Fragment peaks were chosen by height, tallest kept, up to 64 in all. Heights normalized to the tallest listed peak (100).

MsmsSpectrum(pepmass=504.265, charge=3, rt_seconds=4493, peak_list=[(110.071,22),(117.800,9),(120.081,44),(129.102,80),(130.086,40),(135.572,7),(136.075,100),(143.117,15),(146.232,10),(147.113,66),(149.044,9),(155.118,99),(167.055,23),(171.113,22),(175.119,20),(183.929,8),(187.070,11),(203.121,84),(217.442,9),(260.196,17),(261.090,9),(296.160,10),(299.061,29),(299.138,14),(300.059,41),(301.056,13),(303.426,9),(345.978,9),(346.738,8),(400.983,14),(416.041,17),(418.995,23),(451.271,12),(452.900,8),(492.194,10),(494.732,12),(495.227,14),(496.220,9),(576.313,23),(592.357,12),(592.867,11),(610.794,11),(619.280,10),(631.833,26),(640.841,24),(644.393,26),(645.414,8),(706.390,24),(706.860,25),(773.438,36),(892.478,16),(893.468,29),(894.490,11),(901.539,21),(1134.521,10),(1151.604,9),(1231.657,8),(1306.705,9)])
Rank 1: VMESYKEAAELIK - 99%
Modifications: none; Intensity explained: 42%; Observed mass: 1509.773 Da
Assigned peaks:
  129.102 y1-H2O
  130.086 y1-NH3
  136.075 imm(Y)
  147.113 y1
  203.121 a2
  260.196 y2
  451.271 y8^2+
  576.313 y10^2+
  631.833 y11-H2O^2+
  640.841 y11^2+
  644.393 y6
  773.438 y7
  901.539 y8

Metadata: Sample from Bacillus atrophaeus ATCC 9372. Experimental condition: strain: ATCC 9372; material: spores; extract: SDS-PAGE single band, trypsin digest. Protease used: trypsin. Spectra were acquired on Q Exactive HF.